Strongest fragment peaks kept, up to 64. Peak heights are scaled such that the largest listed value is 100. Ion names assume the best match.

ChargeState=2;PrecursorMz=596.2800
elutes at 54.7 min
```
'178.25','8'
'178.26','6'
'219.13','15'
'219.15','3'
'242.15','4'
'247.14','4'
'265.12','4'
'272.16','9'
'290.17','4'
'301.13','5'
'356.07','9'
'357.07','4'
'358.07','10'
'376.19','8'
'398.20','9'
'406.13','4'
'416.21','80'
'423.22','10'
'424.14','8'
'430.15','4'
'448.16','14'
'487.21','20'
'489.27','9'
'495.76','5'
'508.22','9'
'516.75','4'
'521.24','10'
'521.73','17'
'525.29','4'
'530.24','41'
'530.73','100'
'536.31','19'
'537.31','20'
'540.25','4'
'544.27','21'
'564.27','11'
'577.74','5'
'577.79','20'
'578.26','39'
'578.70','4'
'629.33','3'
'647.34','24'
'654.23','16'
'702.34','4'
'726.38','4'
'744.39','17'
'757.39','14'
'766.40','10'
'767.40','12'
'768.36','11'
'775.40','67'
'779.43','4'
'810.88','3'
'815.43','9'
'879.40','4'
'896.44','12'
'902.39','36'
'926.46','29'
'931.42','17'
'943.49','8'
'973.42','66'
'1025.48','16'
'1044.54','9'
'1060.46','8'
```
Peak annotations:
219.13 y2 +SL
290.17 y3 +A
647.34 y6 +PPY
744.39 y7 +P
301.13 b2 +HY
448.16 b3 +M(+15.99)
902.39 b7
973.42 b8 +A
487.21 b8++
1060.46 b9 +S
530.73 b9++
272.16 y3-H2O
629.33 y6-H2O
726.38 y7-H2O
430.15 b3-H2O
521.73 b9-H2O++
Peptide call: HYM(+15.99)PPPYASL, firm, 99%
Mods: oxidation on M3
Calculated monoisotopic mass: 1190.5430 Da
Precursor error: +2.0 ppm
Protein: E3 ubiquitin-protein ligase Arkadia (RNF111, Q6ZNA4)
Position in protein: 644-653
Organism: Homo sapiens
Residues whose order the peaks leave open: H1-Y2, P5-Y7
Apparently also in the isolation window: FVELGTQPATQ/2 at m/z 595.81, with b2 247.14, b3 376.19, y4 416.21, b4 489.27, y5 544.27, y7 702.34, b7 775.40, y8 815.43, b9 943.49, b10 1044.54

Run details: Sampled organism(s): Homo sapiens. Conditions of this sample: material: brain tumor tissue; clinical group: medulloblastoma; extract: HLA class I immunoprecipitation (W6/32). Which protease was used? None; the peptides were measured undigested. These are CID spectra acquired on Orbitrap Fusion Lumos.